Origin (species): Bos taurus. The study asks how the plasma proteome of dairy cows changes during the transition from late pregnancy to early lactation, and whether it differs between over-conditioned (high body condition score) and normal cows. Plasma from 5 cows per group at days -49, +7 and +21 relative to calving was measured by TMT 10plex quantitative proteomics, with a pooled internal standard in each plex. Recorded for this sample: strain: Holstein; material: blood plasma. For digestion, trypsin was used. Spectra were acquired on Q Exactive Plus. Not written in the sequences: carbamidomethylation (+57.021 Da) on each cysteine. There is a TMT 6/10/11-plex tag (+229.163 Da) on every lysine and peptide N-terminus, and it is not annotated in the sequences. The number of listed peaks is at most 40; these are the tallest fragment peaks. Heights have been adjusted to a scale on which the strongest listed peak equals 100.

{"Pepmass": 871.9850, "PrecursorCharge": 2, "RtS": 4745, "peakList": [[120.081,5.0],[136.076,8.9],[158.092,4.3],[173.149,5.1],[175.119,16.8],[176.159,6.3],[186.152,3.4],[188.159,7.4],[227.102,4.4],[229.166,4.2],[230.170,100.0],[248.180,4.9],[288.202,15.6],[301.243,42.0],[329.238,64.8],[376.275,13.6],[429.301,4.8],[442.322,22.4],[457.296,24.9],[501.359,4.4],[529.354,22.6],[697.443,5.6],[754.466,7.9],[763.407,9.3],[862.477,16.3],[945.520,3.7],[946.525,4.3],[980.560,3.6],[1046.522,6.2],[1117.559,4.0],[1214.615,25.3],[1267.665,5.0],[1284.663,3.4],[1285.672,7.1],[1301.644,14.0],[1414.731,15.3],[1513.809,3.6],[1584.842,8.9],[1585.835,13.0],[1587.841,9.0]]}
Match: VLSPAGPEAQFELR - very strong, 99%
Modified residues: only the fixed ones
Mass error: -0.6 ppm
Backbone bonds with an ion: 9 of 13
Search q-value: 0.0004
Taxon: Bos taurus
Neutral mass: 1741.955 Da
Order not shown by the fragments: P7-E8, A9-E12
Fragment annotation: intact tag 230.17 | b1 329.24 | a1 301.24 | y11 1214.62 | b3 529.35 | b2 442.32 | y1 175.12 | y2 288.20 | y13 1414.73 | y12 1301.64 | y6 763.41 | b6 754.47 | y9 1046.52 | b5 697.44 | Imm-F 120.08 | a3 501.36 | internal PE 227.10 | y1-NH3 158.09 | y10 1117.56 | b8 980.56